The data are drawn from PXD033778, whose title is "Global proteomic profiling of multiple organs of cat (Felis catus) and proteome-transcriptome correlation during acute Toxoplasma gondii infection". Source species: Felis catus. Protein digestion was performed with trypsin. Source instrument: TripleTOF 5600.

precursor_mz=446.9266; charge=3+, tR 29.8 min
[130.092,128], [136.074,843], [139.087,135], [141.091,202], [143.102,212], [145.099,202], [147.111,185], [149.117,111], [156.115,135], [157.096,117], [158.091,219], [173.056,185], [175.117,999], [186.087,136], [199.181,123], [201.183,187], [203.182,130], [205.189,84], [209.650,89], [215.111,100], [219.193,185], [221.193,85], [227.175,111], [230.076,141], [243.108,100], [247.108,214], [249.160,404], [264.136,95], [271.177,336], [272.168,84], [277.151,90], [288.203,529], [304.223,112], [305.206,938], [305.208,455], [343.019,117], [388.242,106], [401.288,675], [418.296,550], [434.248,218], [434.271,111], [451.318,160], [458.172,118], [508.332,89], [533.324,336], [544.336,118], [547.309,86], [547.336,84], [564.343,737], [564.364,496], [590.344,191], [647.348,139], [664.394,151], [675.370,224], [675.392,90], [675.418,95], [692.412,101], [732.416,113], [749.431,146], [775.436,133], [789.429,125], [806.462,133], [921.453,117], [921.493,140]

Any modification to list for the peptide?
Yep: an iTRAQ 8-plex tag on the N-terminus.

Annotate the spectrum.
175.117 y1 +R
288.203 y2 +L
401.288 y3 +I
564.343 y4 +Y
692.412 y5 +Q
749.431 y6 +G
806.462 y7 +G
921.493 y8 +D
418.296 b1 +[iTRAQ8plex]-I
533.324 b2 +D
590.344 b3 +G
775.436 b5 +GQ
158.091 y1-NH3
271.177 y2-NH3
675.392 y5-NH3
732.416 y6-NH3
789.429 y7-NH3
921.453 b6-NH3
173.056 internal-DG
186.087 internal-GQ
199.181 internal-IL-CO
227.175 internal-IL
230.076 internal-DGG
243.108 internal-GGQ
136.074 imm(Y)

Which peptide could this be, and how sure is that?
  [iTRAQ8plex]-IDGGQYILR 99%

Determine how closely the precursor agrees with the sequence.
Computed m/z 446.9276, giving -2.3 ppm error.

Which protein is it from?
Titin (TTN, A0ABI8A553), residues 25834 to 25842.